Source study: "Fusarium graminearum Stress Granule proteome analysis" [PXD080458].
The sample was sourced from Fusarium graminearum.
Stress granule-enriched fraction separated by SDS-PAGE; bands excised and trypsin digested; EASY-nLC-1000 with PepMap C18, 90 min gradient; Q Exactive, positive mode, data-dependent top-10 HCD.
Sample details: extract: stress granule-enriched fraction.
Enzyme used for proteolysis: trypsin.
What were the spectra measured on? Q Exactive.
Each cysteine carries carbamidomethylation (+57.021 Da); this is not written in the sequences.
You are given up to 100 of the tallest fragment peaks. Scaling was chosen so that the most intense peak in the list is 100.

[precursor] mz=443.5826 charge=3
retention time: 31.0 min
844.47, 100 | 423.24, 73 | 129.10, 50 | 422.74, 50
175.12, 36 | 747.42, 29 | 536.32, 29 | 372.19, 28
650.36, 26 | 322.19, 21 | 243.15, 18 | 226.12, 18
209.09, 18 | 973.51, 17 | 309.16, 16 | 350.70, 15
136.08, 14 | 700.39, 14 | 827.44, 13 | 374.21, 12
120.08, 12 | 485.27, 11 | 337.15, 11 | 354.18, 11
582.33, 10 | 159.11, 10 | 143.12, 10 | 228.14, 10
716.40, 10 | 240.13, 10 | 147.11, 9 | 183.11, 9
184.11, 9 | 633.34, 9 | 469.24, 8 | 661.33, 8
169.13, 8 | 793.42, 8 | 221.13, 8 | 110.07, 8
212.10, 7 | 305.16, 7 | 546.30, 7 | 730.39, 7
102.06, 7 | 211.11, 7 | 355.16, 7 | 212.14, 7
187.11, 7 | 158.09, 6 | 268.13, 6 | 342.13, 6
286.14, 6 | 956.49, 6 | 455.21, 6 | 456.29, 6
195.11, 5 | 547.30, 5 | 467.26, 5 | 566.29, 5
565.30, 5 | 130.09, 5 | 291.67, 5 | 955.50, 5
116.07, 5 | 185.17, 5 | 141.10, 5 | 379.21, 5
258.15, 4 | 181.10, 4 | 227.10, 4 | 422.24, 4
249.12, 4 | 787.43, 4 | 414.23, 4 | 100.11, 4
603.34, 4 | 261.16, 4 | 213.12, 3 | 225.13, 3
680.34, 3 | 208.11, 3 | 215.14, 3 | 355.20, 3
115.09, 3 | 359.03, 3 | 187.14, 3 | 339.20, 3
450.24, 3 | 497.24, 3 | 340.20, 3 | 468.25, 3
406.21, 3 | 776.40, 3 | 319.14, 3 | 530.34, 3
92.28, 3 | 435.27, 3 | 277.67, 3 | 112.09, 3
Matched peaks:
102.06  imm. E
112.09  imm. R-NH3
120.08  imm. F
158.09  y1-NH3
175.12  y1
184.11  PN-CO internal
187.14  IT-CO internal
195.11  PP internal
209.09  EP-H2O internal
211.11  b2-NH3
212.10  PN internal
215.14  IT internal
221.13  TF-CO internal
227.10  EP internal
228.14  b2
240.13  KE-H2O internal
243.15  NK internal
249.12  TF internal
258.15  KE internal
291.67  b5^2
305.16  y2-NH3
309.16  PPN internal
322.19  y2
339.20  b3-NH3
340.20  b6^2
354.18  NKE-H2O internal
355.20  KEP internal
372.19  NKE internal
374.21  y6^2
406.21  y3-NH3
414.23  y7-NH3^2
422.24  PPNI internal
422.74  y7^2
423.24  y3
467.26  b4-H2O
468.25  b4-NH3
469.24  NKEP internal
485.27  b4
536.32  y4
565.30  b5-NH3
582.33  b5
633.34  y5-NH3
650.36  y5
730.39  y6-NH3
747.42  y6
776.40  b7-NH3
793.42  b7
827.44  y7-NH3
844.47  y7
955.50  y8-H2O
956.49  y8-NH3
973.51  y8
Best hit: INKEPPNITFR
Chance of being right: 99%
Modified residues: none
Calculated mass: 1327.7248 Da
Error: +0.9 ppm
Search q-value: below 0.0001